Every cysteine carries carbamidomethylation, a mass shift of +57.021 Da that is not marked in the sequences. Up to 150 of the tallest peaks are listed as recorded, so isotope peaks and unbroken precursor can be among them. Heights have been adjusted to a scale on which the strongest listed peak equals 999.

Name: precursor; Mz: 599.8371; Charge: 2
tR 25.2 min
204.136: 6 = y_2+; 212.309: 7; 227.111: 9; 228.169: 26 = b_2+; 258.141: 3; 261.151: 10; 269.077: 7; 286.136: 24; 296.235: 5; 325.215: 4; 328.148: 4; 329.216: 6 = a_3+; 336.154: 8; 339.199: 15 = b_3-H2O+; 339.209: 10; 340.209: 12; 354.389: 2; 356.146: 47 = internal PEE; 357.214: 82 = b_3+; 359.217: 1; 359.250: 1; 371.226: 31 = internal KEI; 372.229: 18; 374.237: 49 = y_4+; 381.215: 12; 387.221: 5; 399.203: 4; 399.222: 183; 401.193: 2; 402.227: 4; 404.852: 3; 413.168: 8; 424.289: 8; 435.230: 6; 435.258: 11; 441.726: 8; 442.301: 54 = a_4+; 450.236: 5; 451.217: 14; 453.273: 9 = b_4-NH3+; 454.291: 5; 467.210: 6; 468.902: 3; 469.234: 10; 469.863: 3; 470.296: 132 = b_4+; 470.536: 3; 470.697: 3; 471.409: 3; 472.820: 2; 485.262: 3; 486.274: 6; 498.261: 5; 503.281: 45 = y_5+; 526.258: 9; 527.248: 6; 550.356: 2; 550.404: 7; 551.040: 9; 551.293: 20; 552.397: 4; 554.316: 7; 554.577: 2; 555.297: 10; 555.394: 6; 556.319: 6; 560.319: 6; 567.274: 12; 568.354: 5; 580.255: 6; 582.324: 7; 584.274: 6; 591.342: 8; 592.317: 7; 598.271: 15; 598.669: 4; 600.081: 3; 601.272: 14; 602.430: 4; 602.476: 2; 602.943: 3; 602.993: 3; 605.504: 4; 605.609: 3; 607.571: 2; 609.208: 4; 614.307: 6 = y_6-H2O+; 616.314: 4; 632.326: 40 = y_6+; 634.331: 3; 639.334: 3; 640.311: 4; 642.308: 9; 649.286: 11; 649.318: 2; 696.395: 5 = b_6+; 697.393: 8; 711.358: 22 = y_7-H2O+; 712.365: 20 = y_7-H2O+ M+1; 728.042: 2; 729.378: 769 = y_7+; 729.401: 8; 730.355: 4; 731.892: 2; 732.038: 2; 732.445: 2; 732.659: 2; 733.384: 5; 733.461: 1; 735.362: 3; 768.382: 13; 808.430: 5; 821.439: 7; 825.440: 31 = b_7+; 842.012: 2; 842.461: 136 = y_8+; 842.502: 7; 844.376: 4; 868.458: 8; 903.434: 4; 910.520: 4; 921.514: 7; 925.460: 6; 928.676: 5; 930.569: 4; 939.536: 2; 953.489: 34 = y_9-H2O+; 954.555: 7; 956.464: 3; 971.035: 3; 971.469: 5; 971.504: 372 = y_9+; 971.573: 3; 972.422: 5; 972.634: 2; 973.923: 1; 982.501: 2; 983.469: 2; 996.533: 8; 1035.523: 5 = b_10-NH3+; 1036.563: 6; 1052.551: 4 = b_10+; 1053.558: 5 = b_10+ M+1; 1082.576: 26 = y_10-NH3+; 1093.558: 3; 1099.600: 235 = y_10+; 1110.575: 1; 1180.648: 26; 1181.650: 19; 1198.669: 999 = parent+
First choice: VKEIPEELGGK
Chance of being right: 0.99
Not ruled out: none
Modified residues: none; Calculated monoisotopic mass: 1197.6605 Da; Precursor error: -0.7 ppm; Intensity explained: 78%; Bonds covered: 9 of 10; Source protein: TonB-linked outer membrane protein, SusC/RagA family (SAMN05444388_10228, A0A1M5IBV6); Position in protein: 772-782; Residues whose order the peaks leave open: L8-G9

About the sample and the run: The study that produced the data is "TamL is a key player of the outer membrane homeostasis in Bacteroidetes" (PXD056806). The biological material was derived from Flavobacterium johnsoniae. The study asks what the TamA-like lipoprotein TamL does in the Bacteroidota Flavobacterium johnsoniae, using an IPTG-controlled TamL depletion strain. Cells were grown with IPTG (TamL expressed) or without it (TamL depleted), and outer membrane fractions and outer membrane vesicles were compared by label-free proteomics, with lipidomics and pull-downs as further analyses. The sample: medium: CYE medium. The sample was digested using trypsin. The peptides were measured on timsTOF Pro.